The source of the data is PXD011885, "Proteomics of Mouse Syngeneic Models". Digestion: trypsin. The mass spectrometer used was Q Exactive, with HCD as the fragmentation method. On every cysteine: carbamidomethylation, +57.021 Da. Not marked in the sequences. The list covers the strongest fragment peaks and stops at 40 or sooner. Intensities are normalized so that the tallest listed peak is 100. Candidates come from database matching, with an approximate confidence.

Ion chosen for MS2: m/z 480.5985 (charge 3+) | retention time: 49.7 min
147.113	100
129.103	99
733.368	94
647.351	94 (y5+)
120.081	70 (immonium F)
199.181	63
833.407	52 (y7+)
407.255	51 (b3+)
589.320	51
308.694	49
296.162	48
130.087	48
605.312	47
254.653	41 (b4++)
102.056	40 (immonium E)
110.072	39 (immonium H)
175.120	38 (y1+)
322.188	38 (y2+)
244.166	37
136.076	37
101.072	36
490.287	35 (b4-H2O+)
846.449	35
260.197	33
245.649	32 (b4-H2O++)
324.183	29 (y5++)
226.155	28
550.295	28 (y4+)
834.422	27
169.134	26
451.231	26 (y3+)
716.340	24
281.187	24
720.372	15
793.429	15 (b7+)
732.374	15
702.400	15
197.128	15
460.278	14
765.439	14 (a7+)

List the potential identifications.
* RLHTVGEPVEFR: 0.99

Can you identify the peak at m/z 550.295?
The ion y4+ accounts for m/z 550.295: the last 4 residues (VEFR), charge 1+.